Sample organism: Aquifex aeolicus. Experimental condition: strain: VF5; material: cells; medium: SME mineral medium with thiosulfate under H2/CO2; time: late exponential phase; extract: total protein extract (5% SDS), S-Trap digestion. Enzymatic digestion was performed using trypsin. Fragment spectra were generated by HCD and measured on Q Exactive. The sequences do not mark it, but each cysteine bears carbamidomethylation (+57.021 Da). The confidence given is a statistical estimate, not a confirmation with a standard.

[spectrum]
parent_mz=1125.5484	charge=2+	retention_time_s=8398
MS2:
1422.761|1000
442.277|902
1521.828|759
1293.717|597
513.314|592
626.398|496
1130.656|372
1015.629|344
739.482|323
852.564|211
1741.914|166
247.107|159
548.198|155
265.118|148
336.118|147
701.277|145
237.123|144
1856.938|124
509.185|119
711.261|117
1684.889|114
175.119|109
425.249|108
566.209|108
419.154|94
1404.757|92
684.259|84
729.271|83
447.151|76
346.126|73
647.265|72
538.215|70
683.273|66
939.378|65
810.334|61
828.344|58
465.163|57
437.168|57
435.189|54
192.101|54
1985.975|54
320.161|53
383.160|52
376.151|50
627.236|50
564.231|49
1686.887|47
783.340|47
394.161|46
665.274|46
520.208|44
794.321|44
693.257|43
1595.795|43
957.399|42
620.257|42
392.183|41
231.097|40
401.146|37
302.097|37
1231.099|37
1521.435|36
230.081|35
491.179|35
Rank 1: YTEDGYVEYDYLILAPGIR
Match probability: 0.99
Next best: -
PTMs: none | Chemical formula: C105H152N22O33 | Calculated mass: 2249.0892 Da | Mass error: -3.1 ppm | Bonds covered: 15 of 18 | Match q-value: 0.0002 | Measured neutral mass: 2249.082 Da | Cleavage: one end was not made by the enzyme | Stretches of unproven order: Y1-T2, P16-I18
Peaks accounted for:
175.119: y1
231.097: internal TE
237.123: a2
247.107: b2-H2O
265.118: b2
302.097: internal EDG
320.161: internal GYV
336.118: internal DGY
346.126: internal TED
376.151: b3-H2O
392.183: internal YVE
394.161: b3
425.249: y4-NH3
435.189: internal DGYV
442.277: y4
465.163: internal EDGY
491.179: b4-H2O
509.185: b4
513.314: y5
538.215: a5
548.198: b5-H2O
566.209: b5
626.398: y6
701.277: a6
711.261: b6-H2O
729.271: b6
739.482: y7
810.334: b7-H2O
828.344: b7
852.564: y8
939.378: b8-H2O
1015.629: y9
1130.656: y10
1293.717: y11
1404.757: y12-H2O
1422.761: y12
1521.828: y13
1684.889: y14
1741.914: y15
1856.938: y16
1985.975: y17